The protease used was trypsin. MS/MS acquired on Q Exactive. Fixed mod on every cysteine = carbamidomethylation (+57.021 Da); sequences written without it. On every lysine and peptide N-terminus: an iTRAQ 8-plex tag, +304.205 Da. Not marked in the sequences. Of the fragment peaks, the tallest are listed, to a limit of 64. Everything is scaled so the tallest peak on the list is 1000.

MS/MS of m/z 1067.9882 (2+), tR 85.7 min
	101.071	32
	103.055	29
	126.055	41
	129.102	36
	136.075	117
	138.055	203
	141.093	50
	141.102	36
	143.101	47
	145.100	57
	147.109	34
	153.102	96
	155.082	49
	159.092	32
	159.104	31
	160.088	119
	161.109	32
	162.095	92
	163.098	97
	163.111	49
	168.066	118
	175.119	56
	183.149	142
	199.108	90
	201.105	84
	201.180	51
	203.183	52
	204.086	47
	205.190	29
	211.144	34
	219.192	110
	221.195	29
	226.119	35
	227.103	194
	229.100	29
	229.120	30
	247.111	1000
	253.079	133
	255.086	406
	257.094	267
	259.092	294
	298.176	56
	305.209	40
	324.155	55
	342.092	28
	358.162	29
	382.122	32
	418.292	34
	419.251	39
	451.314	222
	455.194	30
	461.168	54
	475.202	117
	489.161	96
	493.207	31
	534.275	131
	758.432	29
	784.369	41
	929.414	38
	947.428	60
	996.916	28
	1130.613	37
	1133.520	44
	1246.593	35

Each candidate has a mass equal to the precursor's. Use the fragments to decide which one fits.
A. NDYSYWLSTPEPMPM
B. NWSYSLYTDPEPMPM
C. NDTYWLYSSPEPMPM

The answer is A, NDYSYWLSTPEPMPM. Count the b and y ions that match: 8 for A, 3 for B and 4 for C.

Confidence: very high
Annotated peaks: y2 +PM 247.111; y4 +PM 475.202; b1 +N 419.251; b2 +D 534.275; b4 +YS 784.369; b5 +Y 947.428; b6 +W 1133.520; b7 +L 1246.593; y2-H2O 229.100; b5-H2O 929.414; internal PEP 324.155; internal PEPM 455.194; immonium Y 136.075; immonium W 159.092; intact tag 305.209